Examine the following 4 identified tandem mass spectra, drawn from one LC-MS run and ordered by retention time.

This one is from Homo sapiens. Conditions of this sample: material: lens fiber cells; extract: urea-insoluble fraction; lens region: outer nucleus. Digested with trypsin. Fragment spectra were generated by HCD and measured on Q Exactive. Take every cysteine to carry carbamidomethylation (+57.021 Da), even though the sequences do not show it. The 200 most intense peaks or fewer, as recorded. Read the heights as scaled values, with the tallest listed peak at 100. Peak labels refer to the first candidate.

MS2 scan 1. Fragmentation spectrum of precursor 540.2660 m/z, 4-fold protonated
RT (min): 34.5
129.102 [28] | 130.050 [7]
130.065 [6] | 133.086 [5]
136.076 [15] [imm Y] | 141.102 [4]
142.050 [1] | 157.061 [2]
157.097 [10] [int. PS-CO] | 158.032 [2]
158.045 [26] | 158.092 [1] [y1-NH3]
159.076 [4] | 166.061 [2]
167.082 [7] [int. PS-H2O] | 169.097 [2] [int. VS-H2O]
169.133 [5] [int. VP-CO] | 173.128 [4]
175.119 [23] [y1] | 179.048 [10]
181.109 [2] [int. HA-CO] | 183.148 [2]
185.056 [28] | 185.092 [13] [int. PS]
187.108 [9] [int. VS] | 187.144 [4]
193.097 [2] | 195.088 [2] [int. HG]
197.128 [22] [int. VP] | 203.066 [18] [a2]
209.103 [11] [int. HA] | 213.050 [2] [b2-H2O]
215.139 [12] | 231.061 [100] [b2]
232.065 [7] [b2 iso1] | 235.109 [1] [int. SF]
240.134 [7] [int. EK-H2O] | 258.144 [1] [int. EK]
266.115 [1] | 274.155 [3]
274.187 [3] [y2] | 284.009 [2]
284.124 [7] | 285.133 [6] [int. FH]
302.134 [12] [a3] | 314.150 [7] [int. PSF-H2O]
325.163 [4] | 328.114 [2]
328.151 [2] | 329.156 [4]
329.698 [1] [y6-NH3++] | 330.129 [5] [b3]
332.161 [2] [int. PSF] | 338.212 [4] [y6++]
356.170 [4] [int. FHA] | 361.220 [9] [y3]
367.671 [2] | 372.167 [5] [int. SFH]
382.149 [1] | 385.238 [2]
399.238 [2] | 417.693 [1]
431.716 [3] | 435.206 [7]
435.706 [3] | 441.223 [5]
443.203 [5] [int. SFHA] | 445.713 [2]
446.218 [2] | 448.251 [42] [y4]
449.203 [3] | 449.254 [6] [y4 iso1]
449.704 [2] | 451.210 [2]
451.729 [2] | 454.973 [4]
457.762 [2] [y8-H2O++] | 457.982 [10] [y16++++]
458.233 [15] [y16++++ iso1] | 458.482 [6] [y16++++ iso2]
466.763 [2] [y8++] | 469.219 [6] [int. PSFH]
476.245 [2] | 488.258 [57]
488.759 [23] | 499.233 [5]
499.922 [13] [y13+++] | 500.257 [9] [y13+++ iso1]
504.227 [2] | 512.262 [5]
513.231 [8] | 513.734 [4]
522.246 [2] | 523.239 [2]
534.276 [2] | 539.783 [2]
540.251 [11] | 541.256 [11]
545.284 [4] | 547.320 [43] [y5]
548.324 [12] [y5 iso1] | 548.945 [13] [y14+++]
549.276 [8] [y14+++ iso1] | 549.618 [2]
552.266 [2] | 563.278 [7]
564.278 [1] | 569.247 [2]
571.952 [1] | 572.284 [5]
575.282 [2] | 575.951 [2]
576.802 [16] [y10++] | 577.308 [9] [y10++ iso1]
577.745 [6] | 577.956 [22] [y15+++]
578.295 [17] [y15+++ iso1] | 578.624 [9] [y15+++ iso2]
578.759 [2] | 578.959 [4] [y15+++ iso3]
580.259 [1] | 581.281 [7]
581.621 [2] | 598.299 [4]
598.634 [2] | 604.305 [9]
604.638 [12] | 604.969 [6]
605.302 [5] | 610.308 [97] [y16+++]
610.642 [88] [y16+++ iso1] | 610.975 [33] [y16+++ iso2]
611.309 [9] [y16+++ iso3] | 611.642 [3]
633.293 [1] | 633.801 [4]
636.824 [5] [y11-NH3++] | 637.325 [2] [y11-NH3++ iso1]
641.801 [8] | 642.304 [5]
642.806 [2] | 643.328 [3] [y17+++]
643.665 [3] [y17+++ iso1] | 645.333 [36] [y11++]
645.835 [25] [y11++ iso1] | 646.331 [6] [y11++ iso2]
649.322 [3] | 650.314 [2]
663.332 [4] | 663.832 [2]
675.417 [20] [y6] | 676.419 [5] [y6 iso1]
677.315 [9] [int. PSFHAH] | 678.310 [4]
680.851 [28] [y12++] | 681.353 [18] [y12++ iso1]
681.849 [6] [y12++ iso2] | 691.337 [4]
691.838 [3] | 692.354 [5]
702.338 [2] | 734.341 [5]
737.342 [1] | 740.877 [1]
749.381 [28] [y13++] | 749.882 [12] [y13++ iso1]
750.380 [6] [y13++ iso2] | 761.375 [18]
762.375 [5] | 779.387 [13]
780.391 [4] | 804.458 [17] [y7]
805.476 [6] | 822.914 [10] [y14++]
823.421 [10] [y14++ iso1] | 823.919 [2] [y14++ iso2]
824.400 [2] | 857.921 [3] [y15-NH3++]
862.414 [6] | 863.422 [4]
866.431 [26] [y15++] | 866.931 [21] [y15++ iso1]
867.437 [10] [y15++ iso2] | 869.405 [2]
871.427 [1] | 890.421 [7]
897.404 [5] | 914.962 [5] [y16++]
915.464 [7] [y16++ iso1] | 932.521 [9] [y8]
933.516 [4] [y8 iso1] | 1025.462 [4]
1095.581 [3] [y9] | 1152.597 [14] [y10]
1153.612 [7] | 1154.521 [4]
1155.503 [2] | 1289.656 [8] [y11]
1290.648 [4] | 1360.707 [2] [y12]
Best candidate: DDVPSFHAHGYQEKVSSVR
Posterior probability: 99%
Precursor error: +5.1 ppm; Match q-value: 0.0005

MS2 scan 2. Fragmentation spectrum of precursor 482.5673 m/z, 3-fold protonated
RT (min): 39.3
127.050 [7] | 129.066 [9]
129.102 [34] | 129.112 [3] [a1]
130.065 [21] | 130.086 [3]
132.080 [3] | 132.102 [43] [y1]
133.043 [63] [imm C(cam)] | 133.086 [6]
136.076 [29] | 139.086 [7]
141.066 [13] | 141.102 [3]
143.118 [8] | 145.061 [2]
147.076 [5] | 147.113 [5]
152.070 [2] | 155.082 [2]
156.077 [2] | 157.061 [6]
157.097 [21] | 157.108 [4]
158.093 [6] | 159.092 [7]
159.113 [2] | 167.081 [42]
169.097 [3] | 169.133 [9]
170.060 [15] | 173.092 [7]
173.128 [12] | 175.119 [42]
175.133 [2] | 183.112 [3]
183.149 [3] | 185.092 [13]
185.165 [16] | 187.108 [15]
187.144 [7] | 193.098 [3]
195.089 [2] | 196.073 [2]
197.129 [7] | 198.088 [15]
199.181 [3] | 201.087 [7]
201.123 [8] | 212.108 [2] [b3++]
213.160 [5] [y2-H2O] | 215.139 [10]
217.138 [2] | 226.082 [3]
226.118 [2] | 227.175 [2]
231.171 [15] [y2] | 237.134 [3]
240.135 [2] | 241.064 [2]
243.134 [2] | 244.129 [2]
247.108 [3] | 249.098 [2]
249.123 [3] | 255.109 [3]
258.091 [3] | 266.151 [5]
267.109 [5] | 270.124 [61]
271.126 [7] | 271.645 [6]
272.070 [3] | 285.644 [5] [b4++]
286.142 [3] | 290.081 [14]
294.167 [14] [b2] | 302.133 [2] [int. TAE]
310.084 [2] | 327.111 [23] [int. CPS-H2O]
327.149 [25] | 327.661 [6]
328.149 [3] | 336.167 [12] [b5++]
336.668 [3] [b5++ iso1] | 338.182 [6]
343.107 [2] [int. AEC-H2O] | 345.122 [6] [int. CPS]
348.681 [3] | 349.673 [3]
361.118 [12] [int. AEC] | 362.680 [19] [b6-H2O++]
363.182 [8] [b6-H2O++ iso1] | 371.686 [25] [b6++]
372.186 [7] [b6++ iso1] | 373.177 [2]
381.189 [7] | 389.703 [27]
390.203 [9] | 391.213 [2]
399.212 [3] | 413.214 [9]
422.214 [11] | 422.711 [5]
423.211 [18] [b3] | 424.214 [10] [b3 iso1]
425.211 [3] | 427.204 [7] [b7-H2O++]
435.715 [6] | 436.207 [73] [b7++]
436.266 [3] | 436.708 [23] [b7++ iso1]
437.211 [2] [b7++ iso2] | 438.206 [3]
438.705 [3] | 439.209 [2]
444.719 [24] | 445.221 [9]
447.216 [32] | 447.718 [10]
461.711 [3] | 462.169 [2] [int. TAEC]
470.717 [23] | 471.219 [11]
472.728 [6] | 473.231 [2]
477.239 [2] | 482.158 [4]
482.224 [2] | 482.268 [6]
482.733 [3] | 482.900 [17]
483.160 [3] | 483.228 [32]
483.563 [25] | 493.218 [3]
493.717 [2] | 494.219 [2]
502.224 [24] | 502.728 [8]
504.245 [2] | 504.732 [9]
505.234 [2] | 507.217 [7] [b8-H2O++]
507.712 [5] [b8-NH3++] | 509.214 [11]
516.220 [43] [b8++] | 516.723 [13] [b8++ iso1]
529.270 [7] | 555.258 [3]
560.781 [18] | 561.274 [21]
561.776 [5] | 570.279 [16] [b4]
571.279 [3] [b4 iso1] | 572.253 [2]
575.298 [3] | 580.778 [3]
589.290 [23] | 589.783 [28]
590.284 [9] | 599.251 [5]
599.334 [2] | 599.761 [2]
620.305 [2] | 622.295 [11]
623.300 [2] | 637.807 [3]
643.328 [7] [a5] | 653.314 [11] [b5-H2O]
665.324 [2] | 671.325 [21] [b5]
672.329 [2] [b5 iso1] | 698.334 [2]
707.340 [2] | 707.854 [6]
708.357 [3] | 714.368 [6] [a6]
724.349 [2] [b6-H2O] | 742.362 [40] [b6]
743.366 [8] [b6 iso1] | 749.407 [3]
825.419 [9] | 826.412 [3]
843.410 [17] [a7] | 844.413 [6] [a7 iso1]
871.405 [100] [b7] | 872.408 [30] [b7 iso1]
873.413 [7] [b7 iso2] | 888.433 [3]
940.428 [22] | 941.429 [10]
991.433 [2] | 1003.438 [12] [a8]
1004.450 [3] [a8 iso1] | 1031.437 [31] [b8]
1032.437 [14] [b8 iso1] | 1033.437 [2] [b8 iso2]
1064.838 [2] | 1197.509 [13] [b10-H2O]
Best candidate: RHEFTAECPSVL
Posterior probability: 99%
Precursor error: +2.2 ppm; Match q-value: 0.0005

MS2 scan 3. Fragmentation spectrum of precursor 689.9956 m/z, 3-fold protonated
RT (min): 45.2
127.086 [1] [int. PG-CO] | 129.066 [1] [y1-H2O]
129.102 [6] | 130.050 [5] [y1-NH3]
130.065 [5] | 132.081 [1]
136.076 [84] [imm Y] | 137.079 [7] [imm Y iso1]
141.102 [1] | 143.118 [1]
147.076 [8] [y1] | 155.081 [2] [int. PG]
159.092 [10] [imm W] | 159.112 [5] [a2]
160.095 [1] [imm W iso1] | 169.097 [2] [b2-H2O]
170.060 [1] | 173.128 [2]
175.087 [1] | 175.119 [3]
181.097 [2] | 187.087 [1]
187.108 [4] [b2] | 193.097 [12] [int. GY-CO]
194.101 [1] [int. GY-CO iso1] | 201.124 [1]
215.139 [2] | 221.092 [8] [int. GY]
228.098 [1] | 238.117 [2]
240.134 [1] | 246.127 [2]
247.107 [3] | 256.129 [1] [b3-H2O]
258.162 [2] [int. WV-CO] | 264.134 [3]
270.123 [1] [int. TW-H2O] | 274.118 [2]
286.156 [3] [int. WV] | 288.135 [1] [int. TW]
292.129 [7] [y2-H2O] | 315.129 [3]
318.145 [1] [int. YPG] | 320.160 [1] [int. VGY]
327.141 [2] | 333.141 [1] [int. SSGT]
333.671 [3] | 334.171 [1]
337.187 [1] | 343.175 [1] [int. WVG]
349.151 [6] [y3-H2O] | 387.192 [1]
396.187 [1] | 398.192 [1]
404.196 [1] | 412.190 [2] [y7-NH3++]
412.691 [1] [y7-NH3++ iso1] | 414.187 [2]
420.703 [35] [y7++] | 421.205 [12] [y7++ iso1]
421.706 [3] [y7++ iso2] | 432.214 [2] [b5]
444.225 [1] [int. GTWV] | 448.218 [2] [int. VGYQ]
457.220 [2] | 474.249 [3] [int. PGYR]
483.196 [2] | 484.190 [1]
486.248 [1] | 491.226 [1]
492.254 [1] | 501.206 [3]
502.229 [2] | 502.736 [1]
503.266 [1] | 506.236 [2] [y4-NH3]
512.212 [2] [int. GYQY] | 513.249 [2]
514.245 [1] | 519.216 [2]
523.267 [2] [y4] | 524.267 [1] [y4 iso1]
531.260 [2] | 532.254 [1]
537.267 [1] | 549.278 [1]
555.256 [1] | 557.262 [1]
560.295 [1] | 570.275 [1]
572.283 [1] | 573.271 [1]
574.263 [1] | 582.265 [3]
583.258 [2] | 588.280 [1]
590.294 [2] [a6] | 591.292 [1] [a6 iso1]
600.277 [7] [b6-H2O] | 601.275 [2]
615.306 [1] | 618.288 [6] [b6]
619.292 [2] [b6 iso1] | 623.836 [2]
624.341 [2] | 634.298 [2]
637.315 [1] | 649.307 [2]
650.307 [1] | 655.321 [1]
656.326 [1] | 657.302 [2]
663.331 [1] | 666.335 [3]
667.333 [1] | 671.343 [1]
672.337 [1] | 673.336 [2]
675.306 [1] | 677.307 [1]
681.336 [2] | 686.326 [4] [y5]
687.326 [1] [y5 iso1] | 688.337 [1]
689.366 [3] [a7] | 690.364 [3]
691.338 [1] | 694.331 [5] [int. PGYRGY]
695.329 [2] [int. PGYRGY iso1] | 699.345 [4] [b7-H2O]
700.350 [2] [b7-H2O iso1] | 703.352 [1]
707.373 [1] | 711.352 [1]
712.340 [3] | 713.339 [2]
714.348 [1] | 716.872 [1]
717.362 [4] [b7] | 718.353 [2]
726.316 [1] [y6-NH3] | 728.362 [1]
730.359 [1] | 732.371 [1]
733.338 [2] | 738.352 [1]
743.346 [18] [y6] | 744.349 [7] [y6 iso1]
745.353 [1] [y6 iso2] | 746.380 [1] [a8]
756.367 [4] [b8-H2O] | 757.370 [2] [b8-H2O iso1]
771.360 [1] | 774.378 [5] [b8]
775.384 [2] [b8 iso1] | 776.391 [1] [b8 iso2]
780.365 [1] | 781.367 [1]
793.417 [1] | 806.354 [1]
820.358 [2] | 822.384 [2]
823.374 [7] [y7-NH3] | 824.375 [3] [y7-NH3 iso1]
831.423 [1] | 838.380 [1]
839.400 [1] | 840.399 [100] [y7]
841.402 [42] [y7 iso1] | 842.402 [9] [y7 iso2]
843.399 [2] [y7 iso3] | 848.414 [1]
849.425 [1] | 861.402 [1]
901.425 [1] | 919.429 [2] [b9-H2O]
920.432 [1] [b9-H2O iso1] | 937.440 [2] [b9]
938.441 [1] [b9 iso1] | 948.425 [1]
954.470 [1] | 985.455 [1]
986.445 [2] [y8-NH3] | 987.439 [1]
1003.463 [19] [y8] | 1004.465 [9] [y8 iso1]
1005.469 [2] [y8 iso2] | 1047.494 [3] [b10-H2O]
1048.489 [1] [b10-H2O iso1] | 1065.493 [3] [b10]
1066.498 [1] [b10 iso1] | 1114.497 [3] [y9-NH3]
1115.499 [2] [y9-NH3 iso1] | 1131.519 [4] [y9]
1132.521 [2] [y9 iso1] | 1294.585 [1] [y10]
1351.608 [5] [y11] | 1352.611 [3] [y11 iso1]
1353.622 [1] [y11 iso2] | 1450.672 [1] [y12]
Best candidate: VSSGTWVGYQYPGYRGYQ
Posterior probability: 99%
Precursor error: +7.9 ppm; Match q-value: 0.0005

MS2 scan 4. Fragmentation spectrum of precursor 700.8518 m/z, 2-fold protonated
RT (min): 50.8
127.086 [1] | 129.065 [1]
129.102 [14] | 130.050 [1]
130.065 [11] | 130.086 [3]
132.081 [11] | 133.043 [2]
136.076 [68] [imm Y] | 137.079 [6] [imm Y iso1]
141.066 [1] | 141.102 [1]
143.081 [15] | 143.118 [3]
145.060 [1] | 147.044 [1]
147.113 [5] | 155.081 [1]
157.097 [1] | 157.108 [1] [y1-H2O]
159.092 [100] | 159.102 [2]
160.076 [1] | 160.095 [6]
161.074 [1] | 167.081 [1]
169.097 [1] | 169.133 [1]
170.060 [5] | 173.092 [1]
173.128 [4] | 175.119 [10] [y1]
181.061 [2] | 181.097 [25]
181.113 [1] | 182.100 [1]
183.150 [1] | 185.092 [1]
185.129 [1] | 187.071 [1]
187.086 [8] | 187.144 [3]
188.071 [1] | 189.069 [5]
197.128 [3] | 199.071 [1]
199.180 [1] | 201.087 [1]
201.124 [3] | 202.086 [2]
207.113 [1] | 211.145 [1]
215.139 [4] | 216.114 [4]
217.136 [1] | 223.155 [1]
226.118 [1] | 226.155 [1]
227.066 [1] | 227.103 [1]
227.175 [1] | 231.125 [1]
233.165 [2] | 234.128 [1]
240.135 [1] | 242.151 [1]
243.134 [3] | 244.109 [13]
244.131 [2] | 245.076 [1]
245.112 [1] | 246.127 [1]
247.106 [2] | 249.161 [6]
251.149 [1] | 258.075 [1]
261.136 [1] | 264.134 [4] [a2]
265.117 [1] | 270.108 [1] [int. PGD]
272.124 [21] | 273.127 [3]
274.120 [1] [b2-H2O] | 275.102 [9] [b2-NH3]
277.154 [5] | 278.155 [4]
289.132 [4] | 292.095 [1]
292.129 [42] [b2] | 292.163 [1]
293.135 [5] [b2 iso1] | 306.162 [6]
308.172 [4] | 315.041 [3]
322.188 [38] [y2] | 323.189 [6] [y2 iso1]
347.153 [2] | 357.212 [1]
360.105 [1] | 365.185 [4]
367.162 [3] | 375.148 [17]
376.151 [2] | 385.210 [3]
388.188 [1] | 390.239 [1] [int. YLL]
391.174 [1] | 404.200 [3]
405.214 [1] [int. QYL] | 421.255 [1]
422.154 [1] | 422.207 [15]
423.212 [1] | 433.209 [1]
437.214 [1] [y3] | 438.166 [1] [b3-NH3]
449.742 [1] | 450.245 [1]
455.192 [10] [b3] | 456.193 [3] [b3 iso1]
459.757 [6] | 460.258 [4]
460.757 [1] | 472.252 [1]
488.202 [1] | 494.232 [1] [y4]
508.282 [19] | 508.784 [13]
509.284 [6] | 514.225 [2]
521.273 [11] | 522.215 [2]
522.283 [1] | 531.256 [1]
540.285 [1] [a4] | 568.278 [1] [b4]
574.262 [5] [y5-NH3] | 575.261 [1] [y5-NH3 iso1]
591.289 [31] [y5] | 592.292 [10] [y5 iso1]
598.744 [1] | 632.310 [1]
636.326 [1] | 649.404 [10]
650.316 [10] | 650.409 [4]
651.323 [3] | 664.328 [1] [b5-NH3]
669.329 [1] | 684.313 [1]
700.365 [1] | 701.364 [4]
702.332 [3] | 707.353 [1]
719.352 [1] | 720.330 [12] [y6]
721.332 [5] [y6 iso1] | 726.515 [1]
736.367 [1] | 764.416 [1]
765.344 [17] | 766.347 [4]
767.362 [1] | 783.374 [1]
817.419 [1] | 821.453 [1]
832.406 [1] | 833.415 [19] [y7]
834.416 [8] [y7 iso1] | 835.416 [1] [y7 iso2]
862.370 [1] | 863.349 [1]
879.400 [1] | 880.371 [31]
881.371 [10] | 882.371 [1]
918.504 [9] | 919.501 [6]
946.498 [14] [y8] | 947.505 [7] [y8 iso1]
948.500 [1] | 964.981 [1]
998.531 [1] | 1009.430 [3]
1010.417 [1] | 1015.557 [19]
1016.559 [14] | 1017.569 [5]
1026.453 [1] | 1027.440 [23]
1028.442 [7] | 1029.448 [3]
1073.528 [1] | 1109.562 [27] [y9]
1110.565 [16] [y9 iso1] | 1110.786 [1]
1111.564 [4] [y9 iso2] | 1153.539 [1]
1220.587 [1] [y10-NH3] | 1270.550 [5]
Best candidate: YQYLLEPGDFR
Posterior probability: 99%
Precursor error: +8.4 ppm; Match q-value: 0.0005